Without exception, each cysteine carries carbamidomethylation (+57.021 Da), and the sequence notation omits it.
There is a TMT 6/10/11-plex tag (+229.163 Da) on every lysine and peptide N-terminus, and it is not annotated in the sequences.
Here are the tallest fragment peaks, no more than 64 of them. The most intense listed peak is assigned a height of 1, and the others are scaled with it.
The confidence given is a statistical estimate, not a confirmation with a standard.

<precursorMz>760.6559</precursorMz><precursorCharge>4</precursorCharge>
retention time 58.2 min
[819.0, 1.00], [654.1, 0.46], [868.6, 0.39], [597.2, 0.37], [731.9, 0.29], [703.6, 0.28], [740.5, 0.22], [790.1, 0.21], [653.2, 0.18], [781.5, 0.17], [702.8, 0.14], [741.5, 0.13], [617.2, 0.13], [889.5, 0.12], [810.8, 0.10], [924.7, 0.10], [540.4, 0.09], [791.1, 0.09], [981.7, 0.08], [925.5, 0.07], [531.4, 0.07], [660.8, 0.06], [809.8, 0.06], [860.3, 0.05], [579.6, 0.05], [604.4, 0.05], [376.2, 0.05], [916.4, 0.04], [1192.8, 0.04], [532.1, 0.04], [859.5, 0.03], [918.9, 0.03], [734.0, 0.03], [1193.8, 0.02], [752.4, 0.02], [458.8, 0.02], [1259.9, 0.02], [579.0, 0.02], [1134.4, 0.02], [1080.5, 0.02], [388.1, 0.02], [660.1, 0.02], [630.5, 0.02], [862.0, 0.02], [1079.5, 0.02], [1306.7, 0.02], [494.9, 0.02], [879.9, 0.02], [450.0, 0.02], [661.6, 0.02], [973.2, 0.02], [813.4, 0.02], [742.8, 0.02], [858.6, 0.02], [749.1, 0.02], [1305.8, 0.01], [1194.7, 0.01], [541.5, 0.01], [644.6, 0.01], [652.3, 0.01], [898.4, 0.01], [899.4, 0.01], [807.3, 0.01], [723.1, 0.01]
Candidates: {"NLFPNTYLIVGVCSDELTHNFK": "confident"}
Modifications: only the fixed ones; Chemical formula: C133[13C]8H217N31[15N]2O39S; Calculated monoisotopic mass: 3038.5941 Da; Error: +0.1 ppm; Bonds covered: 5 of 21; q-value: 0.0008; Source protein: Choline-phosphate cytidylyltransferase A (PCYT1A, P49585); Organism: Homo sapiens; Observed mass: 3038.594 Da; Residues whose order the peaks leave open: N1-F3, P4-L8, I9-G11, C13-F21
Explained peaks: y1 +K 376.2, y10²⁺ 740.5, y11²⁺ +V 790.1, y14²⁺ +IVG 924.7, b3 +NLF 604.4, b8 1192.8, b8²⁺ 597.2, b7²⁺ or y12-NH3³⁺ 540.4, y16-H2O³⁺ or b10²⁺ 702.8, b8 isotope 1193.8

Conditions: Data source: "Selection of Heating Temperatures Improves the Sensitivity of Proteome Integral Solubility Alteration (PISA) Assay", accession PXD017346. The sample was sourced from Homo sapiens. Sample details: material: cell line lysate. Protease: trypsin. The spectra come from Orbitrap Fusion, and fragmentation was by CID. Low-resolution MS/MS; allow 0.5 m/z on fragment masses.